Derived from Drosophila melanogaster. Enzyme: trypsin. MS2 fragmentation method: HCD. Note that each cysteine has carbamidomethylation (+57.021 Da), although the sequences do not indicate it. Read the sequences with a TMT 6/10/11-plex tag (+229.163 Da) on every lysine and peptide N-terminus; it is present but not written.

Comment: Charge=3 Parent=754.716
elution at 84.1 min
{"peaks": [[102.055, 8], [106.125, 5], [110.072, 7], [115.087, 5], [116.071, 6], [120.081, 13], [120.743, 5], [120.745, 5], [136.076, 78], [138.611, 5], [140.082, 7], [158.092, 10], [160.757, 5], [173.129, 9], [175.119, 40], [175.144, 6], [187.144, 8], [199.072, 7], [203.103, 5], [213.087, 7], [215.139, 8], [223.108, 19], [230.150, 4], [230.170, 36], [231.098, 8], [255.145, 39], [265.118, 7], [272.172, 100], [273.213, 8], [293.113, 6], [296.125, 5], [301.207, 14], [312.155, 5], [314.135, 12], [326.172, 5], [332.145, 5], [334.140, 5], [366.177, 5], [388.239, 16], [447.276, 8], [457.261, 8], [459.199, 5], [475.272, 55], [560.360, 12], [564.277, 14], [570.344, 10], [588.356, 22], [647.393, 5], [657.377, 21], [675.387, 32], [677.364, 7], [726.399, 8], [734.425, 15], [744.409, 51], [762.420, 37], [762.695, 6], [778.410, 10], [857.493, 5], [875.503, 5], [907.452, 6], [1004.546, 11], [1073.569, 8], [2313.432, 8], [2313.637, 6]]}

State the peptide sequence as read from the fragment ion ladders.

The precursor is at m/z 754.716, its charge is 3+, and its neutral mass is 2261.126 Da.

Stepping through the y ions from the C-terminus, beginning from water plus a proton (19.018):
y1 175.119: +156.101 = R
y2 272.172: +97.053 = P
y4 564.277: +292.105 = a mass that would fit E + Y
y5 677.364: +113.087 = L/I
y6 778.410: +101.046 = T
y7 907.452: +129.042 = E
What is left from the last y ion to MH+: 1354.68 = a gap, not read here

b series, reading in from the N-terminus, initial value a proton (1.007):
b1 301.207: +300.200 = A with the terminal +229.16
b2 388.239: +87.032 = S
b3 475.272: +87.033 = S
b4 588.356: +113.084 = L/I
b5 675.387: +87.031 = S
b6 762.420: +87.033 = S
b7 875.503: +113.083 = L/I
b8 1004.546: +129.043 = E

Across the two ladders, b 1004.546 to the complement of y 907.452: 351.14 = a gap, not read here

Reading, N- to C-terminus: ASSLSSLE<351.14>ETL<292.105>PR (unresolved stretches are given as masses). Leu and Ile weigh the same, so both are written L.

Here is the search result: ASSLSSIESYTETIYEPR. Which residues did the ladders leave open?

SYT accounts for the 351.14 gap (calc. 351.143).
YE accounts for the 292.105 gap (calc. 292.106).
Peptide mass: 2261.127 Da (calculated).

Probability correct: 0.99
Fragment ions:
| m/z | ion |
|---|---|
| 102.055 | E immonium |
| 136.076 | Y immonium |
| 158.092 | y1-NH3 |
| 175.119 | y1 |
| 187.144 | internal-TI-CO |
| 203.103 | internal-TE-CO |
| 213.087 | internal-TE-H2O |
| 215.139 | internal-TI |
| 230.170 | cleaved tag |
| 231.098 | internal-TE |
| 255.145 | y2-NH3 |
| 265.118 | internal-YT |
| 272.172 | y2 |
| 273.213 | a1 |
| 293.113 | internal-YE |
| 301.207 | b1 |
| 314.135 | internal-TET-H2O |
| 332.145 | internal-TET |
| 388.239 | b2 |
| 447.276 | a3 |
| 457.261 | b3-H2O |
| 475.272 | b3 |
| 560.360 | a4 |
| 564.277 | y4 |
| 570.344 | b4-H2O |
| 588.356 | b4 |
| 647.393 | a5 |
| 657.377 | b5-H2O |
| 675.387 | b5 |
| 677.364 | y5 |
| 734.425 | a6 |
| 744.409 | b6-H2O |
| 762.420 | b6 |
| 778.410 | y6 |
| 857.493 | b7-H2O |
| 875.503 | b7 |
| 907.452 | y7 |
| 1004.546 | b8 |
| 1073.569 | b9-H2O |